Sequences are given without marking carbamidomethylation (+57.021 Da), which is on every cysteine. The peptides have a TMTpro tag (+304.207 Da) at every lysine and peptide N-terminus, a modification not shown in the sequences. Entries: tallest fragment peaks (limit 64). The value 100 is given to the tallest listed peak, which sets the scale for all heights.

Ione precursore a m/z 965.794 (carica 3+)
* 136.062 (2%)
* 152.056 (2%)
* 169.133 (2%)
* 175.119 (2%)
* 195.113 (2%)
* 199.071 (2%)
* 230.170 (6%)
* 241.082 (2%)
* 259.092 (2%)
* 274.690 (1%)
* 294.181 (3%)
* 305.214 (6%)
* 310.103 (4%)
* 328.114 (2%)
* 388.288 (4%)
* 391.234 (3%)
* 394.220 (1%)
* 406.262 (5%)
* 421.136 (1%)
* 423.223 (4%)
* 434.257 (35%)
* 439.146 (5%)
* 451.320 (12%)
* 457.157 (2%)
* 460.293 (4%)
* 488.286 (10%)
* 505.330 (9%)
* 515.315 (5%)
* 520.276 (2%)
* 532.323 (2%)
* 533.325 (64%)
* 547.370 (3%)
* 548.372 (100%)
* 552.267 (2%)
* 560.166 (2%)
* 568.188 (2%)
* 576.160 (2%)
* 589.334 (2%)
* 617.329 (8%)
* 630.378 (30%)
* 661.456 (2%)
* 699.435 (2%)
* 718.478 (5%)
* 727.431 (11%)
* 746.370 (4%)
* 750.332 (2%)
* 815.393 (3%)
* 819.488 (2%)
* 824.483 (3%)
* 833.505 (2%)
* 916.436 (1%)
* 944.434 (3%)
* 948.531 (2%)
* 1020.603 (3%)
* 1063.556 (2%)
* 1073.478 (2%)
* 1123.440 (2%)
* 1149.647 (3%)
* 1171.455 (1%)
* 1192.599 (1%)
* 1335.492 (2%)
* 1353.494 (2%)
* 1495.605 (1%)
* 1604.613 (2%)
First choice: EVPPPPVEES(+79.97)EEEDDDGLPK, 0.99
Modifications: phosphorylation on S10; Elemental formula: C110[13C]14H194N23[15N]4O49P; Cleavages seen: 15 of 19; Protein match: Anthrax toxin receptor 1 (Antxr1, Q9CZ52); Position in protein: 351-370; Protein's organism: Mus musculus; Neutral mass: 2894.360 Da
Identified fragments: 195.11 [int(PP)] | 241.08 [int(EE-H2O)] | 259.09 [int(EE)] | 274.69 [y(2)²⁺] | 294.18 [int(VPP)] | 305.21 [intact tag] | 391.23 [int(VPPP)] | 406.26 [a(1)] | 423.22 [int(PPVE)] | 434.26 [b(1)] | 451.32 [y(1)] | 488.29 [int(PPPPV)] | 505.33 [a(2)] | 515.32 [b(2)-H2O] | 520.28 [int(PPPVE)] | 533.33 [b(2)] | 548.37 [y(2)] | 552.27 [int(PPVEE)] | 617.33 [int(PPPPVE)] | 630.38 [b(3)] | 661.46 [y(3)] | 699.44 [a(4)] | 718.48 [y(4)] | 727.43 [b(4)] | 824.48 [b(5)] | 833.51 [y(5)] | 948.53 [y(6)] | 1020.60 [b(7)] | 1063.56 [y(7)] | 1149.65 [b(8)] | 1192.60 [y(8)]

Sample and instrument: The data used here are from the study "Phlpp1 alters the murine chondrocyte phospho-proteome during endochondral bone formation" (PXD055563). Organism of origin: Mus musculus. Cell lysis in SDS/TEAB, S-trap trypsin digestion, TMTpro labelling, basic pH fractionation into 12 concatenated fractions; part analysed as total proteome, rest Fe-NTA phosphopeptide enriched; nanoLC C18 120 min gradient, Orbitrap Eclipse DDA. The sample: material: chondrocytes; extract: phosphopeptide enriched (Fe-NTA); fraction: 06. The digestion used trypsin.